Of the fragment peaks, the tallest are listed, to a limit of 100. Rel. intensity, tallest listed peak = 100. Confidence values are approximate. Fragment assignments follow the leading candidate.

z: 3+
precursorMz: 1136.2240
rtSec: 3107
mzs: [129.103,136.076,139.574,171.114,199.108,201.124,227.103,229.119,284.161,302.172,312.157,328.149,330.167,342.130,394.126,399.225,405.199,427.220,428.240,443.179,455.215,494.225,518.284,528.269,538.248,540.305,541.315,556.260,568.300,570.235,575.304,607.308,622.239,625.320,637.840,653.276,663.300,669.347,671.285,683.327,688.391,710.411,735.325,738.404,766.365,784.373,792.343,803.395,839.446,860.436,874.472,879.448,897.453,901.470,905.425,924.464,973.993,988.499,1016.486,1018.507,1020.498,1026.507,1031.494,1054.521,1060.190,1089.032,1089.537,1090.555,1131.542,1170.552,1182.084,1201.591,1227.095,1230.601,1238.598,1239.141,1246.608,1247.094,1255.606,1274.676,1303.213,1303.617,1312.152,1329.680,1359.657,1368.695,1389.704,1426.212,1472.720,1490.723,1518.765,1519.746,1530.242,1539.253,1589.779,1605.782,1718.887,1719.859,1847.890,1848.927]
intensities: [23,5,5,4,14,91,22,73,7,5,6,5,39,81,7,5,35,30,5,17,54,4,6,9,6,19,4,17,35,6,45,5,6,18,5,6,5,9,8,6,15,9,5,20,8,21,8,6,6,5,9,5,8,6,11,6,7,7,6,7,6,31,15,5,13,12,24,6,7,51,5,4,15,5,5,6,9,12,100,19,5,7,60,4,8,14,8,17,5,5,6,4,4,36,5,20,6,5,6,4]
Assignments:
y3 +KEE	405.199
y4 +L	518.284
y5 +G	575.304
y6 +I	688.391
y7 +W	874.472
y8 +N	988.499
y11 +GKT	1274.676
y11++	637.840
y12 +D	1389.704
y13 +E	1518.765
y14 +S	1605.782
y14++	803.395
y15 +I	1718.887
y16 +E	1847.890
y16++	924.464
y17++ +V	973.993
y18++ +D	1031.494
y19++ +D	1089.032
y20++ +Y	1170.552
y21++ +I	1227.095
y22++ +G	1255.606
y23++ +L	1312.152
y24++ +I	1368.695
y25++ +D	1426.212
y26++ +E	1490.723
y27++ +P	1539.253
y27+++	1026.507
y28++ +T	1589.779
y28+++	1060.190
b2 +DI	229.119
b3 +T	330.167
b4 +P	427.220
b5 +E	556.260
b6 +D	671.285
b7 +I	784.373
b8 +L	897.453
y22-H2O++	1246.608
y22-NH3++	1247.094
y23-NH3++	1303.617
y27-H2O++	1530.242
b3-H2O	312.157
b5-H2O	538.248
b6-H2O	653.276
b7-H2O	766.365
b8-H2O	879.448
a2	201.124
a3	302.172
a4	399.225
a5	528.269
int. LG	171.114
int. TP	199.108
int. PE	227.103
int. TPE	328.149
int. PED	342.130
int. YDD	394.126
int. TPED	443.179
int. PEDI	455.215
int. PEDIL	568.300
int. PEDILG	625.320
Imm-Y	136.076
y19++ isotope	1089.537
Call: DITPEDILGIYDDVEISEDGKTNWIGLKEE - 0.99
Formula: C150H232N34O56
Theoretical neutral mass: 3405.6351 Da
Precursor error: +4.4 ppm
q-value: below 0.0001
From protein: Pyruvate synthase subunit PorA (porA, Q6LX47)
Taxon: Methanococcus maripaludis
Neutral mass: 3405.650 Da
Residues the ladder does not order: D1-I2, G20-T22, K28-E30

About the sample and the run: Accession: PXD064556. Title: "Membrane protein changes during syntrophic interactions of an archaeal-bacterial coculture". The study covers Nitratidesulfovibrio vulgaris str. Hildenborough and Methanococcus maripaludis S2. Conditions of this sample: treatment: monoculture; material: whole cells; medium: CCMA medium, anaerobic, 37 °C; time: stationary phase. Proteins were cut into peptides with trypsin. Spectra from Orbitrap Exploris 480, fragmentation method HCD.